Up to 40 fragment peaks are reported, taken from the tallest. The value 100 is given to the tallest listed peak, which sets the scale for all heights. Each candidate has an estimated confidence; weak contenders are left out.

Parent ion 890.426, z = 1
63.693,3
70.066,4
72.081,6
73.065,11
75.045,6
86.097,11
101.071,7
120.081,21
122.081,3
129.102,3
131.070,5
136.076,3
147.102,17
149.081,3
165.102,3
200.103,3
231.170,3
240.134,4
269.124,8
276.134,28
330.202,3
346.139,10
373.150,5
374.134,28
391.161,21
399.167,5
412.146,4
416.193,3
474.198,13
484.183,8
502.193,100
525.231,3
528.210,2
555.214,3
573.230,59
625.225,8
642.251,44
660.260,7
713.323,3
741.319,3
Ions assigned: 231.170 [y2], 374.134 [b3], 502.193 [b4], 573.230 [b5], 660.260 [b6], 484.183 [b4-H2O], 555.214 [b5-H2O], 642.251 [b6-H2O], 741.319 [b7-H2O], 346.139 [a3], 474.198 [a4], 200.103 [int. QA], 276.134 [int. FQ], 391.161 [int. DFQ], 72.081 [V immonium], 86.097 [L/I immonium], 101.071 [Q immonium], 120.081 [F immonium]
Interpretation: [Gln->pyro-Glu]-QDFQASVL (0.99)
Formula: C40H59N9O14
Theoretical neutral mass: 889.4181 Da
Matched intensity: 78%
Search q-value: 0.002
Precursor neutral mass: 889.419 Da

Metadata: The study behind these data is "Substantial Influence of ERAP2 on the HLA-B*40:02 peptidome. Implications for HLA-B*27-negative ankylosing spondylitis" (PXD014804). The sample was sourced from Homo sapiens. Sample details: strain: HMy2.C1R transfected with HLA-B*40:02; material: B lymphoblastoid cells; extract: HLA class I-bound peptides (W6/32 immunoaffinity, acid elution). Protease: none. Measured on Q Exactive (HCD).